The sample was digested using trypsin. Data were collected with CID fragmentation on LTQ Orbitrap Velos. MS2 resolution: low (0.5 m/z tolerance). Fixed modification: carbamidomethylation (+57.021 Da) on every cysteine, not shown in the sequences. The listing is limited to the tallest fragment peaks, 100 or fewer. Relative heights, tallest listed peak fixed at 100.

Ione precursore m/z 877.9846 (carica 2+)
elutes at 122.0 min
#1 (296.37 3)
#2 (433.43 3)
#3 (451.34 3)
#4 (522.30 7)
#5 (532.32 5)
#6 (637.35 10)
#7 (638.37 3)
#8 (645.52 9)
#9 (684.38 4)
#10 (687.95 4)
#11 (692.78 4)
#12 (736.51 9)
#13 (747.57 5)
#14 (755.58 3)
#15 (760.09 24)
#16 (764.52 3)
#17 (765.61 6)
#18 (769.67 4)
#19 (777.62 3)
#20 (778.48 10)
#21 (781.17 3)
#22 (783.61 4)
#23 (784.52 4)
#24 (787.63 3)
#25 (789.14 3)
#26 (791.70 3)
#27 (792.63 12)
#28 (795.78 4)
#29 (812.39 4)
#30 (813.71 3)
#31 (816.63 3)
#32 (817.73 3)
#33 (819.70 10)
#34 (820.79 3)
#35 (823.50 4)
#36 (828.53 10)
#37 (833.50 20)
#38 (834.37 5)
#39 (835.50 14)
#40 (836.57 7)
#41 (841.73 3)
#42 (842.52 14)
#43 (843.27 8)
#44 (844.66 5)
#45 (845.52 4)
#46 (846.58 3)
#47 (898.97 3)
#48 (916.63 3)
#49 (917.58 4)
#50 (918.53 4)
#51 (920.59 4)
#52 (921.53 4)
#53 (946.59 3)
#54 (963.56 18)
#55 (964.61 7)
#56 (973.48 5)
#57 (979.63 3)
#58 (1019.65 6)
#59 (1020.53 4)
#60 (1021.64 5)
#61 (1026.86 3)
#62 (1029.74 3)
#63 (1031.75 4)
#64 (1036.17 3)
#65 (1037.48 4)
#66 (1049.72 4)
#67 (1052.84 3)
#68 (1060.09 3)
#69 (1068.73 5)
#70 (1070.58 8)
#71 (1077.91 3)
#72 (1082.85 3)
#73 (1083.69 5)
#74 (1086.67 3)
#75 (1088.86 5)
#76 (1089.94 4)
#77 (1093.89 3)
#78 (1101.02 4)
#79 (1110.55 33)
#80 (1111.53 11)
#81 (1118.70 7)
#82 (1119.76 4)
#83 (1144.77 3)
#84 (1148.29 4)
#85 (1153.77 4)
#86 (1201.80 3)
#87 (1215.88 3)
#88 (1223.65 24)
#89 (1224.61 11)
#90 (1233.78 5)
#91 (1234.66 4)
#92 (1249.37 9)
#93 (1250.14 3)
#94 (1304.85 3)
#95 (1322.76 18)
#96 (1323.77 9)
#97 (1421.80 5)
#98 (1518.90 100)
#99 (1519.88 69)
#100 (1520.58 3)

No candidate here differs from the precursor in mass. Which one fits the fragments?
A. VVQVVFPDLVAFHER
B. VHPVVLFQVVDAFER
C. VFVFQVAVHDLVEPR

The answer is B. Compare the matched b and y ions: 4 for A, 22 for B and 4 for C.

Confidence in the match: 99%
Annotation:
1518.90 → y13
1519.88 → y13 M+1
1110.55 → y9
760.09 → y13^2+
1223.65 → y10
963.56 → y8
1322.76 → y11
835.50 → y7
792.63 → b7
1224.61 → y10 M+1
1111.53 → y9 M+1
819.70 → y14-18^2+
828.53 → y14^2+
637.35 → y5
1323.77 → y11 M+1
736.51 → y6
645.52 → b6
1118.70 → b10
522.30 → y4
964.61 → y8 M+1
836.57 → y7 M+1
1019.65 → b9
532.32 → b5
1233.78 → b11
1421.80 → y12
920.59 → b8
1020.53 → b9 M+1
1234.66 → b11 M+1
1119.76 → b10 M+1
764.52 → a7
638.37 → y5 M+1
451.34 → y3
946.59 → y8-17